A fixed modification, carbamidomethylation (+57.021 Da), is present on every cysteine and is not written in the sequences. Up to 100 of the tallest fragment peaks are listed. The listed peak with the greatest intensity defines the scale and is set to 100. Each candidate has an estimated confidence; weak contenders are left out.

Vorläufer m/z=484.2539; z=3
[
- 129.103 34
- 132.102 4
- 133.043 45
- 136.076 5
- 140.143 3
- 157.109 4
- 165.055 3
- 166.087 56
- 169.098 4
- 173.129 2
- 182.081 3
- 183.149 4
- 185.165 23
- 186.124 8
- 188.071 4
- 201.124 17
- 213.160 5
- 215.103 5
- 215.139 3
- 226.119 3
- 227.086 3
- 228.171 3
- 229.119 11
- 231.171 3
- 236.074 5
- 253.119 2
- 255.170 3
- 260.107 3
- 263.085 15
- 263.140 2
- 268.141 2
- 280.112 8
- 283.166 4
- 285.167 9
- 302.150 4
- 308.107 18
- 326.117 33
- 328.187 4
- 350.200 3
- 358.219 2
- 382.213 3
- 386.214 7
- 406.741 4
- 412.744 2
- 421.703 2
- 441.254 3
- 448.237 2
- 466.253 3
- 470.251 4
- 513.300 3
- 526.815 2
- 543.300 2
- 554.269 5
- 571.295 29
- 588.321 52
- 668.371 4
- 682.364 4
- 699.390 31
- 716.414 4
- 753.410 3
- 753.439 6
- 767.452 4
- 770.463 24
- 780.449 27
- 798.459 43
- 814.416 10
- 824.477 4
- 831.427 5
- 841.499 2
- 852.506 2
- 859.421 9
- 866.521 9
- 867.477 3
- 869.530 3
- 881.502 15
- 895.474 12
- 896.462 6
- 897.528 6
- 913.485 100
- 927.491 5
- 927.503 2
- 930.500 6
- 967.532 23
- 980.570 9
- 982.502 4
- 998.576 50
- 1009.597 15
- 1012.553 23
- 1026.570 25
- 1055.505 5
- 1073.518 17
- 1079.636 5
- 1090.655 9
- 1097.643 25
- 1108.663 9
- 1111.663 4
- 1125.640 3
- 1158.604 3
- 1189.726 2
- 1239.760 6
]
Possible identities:
1) RQTQGKVDIVCF (prob. 99%)
Molecular formula: C62H103N19O19S | Precursor error: +0.0 ppm | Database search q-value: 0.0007 | From protein: Bifunctional L-3-cyanoalanine synthase/cysteine synthase (cysl-2, O45679) | Protein positions: 168-179 | Protein's organism: Caenorhabditis elegans | Precursor neutral mass: 1449.740 Da | Order taken from the database: R1-Q2, Q4-G5
Assignments: 133.043 imm. C(cam); 166.087 y1; 268.141 b2-NH3; 285.167 b2; 308.107 y2-H2O; 326.117 y2; 328.187 int(VDI); 350.200 b6++; 358.219 a3; 386.214 b3; 448.237 b8-H2O++; 543.300 a5; 554.269 b5-NH3; 571.295 b5; 682.364 b6-NH3; 699.390 b6; 770.463 a7; 780.449 b7-H2O; 798.459 b7; 895.474 b8-H2O; 896.462 b8-NH3; 913.485 b8; 998.576 a9; 1026.570 b9; 1097.643 a10; 1125.640 b10

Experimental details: Taxonomy: Caenorhabditis elegans. Recorded for this sample: strain: syp-4::ha(ie29); gfp::cosa-1(meIs8); genotype: HA-tagged SYP-4, GFP-tagged COSA-1; material: meiotic nuclei from germline; time: young adult (48 hours after L1); medium: peptone-enriched nematode growth medium with E. coli OP50; treatment: bait: anti-HA antibody (SYP-4::HA); extract: anti-HA immunoprecipitation, in-gel digestion. The enzyme used for digestion was chymotrypsin.